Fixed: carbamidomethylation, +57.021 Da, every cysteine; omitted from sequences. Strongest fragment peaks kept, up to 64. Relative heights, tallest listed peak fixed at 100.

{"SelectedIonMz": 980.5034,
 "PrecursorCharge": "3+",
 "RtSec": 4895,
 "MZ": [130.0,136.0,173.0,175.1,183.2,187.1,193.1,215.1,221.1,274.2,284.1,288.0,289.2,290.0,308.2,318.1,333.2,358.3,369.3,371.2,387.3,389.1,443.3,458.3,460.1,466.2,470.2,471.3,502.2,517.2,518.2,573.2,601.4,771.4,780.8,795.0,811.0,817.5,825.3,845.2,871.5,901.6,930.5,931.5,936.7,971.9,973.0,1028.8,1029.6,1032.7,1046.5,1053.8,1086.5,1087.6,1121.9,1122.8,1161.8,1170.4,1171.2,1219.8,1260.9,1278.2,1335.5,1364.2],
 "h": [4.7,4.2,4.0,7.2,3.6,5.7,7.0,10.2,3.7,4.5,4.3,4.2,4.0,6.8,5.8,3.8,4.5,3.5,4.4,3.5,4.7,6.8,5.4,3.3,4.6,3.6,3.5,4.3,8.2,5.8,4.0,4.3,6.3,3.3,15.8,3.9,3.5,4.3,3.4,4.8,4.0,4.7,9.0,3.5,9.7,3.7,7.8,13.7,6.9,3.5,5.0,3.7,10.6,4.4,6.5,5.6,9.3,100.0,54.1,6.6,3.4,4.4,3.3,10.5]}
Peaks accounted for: y22^2 = 1170.4 | y22^3 = 780.8 | y19^2 = 1028.8 | y20^2 = 1086.5 | b2 = 215.1 | y17^2 = 936.7 | b5 = 502.2 | y1 = 175.1 | y23^2 = 1219.8 | b6 = 601.4 | a2 = 187.1 | b4 = 387.3 | y2 = 274.2 | b4-18 = 369.3 | y18^2 = 971.9 | y7 = 771.4
Leading candidate: LTGDDVPADLAALTGKDEDRDVEVVAVR
Confidence: very strong
Bond coverage: 11 of 27; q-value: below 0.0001; Protein: 2,3,4,5-tetrahydropyridine-2,6-dicarboxylate N-succinyltransferase (dapD, A0R2G5); Species: Mycolicibacterium smegmatis; Observed mass: 2938.488 Da

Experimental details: Derived from Mycolicibacterium smegmatis. Experimental condition: material: whole cells; medium: Middlebrook 7H9; time: mid-exponential phase (OD600 0.8); genotype: nagA deletion mutant. Enzyme: trypsin. Instrument = Orbitrap Fusion. Fragment masses are of low resolution, good to about 0.5 m/z.